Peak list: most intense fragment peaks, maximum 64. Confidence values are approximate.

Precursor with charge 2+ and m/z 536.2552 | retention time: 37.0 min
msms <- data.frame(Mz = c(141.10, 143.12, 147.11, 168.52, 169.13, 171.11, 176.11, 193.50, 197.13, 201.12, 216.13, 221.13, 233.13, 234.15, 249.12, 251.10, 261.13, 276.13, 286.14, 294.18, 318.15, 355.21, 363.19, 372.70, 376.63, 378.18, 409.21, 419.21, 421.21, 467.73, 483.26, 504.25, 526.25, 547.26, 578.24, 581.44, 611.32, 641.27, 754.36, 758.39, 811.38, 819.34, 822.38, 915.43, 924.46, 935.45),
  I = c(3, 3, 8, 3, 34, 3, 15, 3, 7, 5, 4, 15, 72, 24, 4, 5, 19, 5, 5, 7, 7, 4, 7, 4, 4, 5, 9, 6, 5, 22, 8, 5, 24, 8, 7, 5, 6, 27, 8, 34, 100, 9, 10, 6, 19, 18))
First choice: M(ox)LGLDYESK
Assignment confidence: near certain
Next best: none in contention
Modifications: oxidation on M1 | Molecular formula: C46H74N10O17S | Error: +0.4 ppm | Cleavages seen: 8 of 8 | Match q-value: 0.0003
Interpreted peaks: 147.11 y1, 234.15 y2, 363.19 y3, 526.25 y4, 641.27 y5, 754.36 y6, 811.38 y7, 924.46 y8, 261.13 b2, 318.15 b3, 216.13 y2-18, 197.13 b2-64, 233.13 a2, 143.12 int(LG-28), 171.11 int(LG), 286.14 int(GLD)

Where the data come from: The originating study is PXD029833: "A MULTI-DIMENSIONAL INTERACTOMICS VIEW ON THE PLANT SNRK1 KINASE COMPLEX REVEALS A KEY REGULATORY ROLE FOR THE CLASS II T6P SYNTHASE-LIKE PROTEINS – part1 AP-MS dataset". The analysed material came from Arabidopsis thaliana. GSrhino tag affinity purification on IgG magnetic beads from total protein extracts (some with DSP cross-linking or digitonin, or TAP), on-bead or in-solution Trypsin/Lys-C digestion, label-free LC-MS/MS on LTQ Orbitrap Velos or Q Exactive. The digest was prepared with trypsin.